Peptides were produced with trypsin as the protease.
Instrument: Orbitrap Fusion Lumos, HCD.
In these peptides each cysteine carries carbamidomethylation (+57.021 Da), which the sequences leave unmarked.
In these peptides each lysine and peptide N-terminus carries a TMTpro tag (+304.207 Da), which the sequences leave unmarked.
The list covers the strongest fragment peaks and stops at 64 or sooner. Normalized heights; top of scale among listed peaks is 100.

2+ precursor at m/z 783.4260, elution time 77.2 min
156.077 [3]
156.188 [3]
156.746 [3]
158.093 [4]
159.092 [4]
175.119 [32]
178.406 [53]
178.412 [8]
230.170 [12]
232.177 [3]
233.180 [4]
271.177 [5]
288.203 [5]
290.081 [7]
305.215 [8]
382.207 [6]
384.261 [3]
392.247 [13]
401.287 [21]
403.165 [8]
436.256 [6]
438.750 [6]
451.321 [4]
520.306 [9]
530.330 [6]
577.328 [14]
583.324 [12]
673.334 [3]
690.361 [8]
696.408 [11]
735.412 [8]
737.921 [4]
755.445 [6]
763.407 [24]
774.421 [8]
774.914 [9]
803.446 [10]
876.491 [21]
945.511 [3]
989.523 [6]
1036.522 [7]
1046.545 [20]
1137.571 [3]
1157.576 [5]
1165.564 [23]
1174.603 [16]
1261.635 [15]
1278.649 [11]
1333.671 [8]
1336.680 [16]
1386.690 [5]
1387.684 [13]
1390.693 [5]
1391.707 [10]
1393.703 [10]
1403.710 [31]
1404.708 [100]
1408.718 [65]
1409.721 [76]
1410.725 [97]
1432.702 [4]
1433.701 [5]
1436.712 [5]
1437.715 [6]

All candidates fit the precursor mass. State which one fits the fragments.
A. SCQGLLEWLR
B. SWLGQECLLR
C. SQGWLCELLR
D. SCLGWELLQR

C - SQGWLCELLR.

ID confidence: 99%
Fragment matches: y1 +R at 175.119, y2 +L at 288.203, y3 +L at 401.287, y4 +E at 530.330, y5 +C at 690.361, y6 +L at 803.446, y7 +W at 989.523, y8 +G at 1046.545, y9 +Q at 1174.603, b1 +S at 392.247, b2 +Q at 520.306, b3 +G at 577.328, b4 +W at 763.407, b5 +L at 876.491, b6 +C at 1036.522, b7 +E at 1165.564, b8 +L at 1278.649, y1-17 at 158.093, y2-17 at 271.177, y3-17 at 384.261, y5-17 at 673.334, y9-17 at 1157.576, a4 at 735.412, a7 at 1137.571, prec-18^2 at 774.421, prec-17^2 at 774.914, int. LCE at 403.165, imm. W at 159.092, whole tag at 305.215